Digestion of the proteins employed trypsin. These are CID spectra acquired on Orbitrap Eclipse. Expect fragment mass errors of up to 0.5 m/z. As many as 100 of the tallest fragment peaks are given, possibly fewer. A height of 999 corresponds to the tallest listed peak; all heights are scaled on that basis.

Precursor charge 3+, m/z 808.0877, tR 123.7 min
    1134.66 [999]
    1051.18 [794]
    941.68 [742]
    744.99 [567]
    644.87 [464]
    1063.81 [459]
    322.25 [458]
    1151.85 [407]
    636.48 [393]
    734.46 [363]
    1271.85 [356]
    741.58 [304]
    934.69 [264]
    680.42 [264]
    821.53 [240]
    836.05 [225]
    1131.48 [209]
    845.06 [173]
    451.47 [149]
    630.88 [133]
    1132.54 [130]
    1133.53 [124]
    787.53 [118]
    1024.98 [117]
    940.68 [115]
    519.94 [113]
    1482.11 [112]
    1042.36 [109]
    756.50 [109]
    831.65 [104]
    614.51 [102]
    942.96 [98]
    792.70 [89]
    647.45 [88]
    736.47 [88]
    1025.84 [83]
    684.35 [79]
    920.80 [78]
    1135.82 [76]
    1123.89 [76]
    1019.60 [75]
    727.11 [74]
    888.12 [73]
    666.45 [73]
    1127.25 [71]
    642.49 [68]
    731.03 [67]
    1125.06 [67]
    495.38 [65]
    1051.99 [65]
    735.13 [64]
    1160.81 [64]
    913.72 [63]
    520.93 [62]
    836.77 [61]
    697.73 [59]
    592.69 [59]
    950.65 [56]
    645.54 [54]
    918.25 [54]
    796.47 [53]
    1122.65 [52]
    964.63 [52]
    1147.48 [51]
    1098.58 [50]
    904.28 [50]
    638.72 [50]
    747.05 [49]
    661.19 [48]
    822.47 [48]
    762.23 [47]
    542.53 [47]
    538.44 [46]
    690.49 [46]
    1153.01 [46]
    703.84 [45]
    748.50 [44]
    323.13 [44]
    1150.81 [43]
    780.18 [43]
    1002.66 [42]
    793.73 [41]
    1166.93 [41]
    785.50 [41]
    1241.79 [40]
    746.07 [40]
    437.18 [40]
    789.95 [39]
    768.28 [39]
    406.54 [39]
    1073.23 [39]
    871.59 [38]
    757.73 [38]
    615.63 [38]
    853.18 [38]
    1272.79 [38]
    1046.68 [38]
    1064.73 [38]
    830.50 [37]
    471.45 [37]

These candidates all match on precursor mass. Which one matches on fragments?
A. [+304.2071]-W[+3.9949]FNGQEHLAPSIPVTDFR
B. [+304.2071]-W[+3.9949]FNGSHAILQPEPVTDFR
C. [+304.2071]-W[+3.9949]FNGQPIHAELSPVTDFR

Pick C, [+304.2071]-W[+3.9949]FNGQPIHAELSPVTDFR. The b and y ion matches total 18 for A, 14 for B and 25 for C.

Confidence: 90%
Peaks accounted for:
y2	322.25
y4	538.44
y6	734.46
y7	821.53
y8	934.69
y9	1063.81
y10	1134.66
y11	1271.85
y11(2+)	636.48
y13	1482.11
y13(2+)	741.58
y17(2+)	964.63
b1	495.38
b2	642.49
b3	756.50
b5	941.68
b6(2+)	519.94
b7	1151.85
b8(2+)	644.87
b9(2+)	680.42
b10(2+)	744.99
b12(2+)	845.06
b14(2+)	942.96
b16(2+)	1051.18
b11-18(2+)	792.70
b12-18(2+)	836.05
b16-18(2+)	1042.36
a2	614.51
y7 iso1	822.47
y9 iso1	1064.73
y10 iso1	1135.82
b7 iso1	1153.01
y11 iso1	1272.79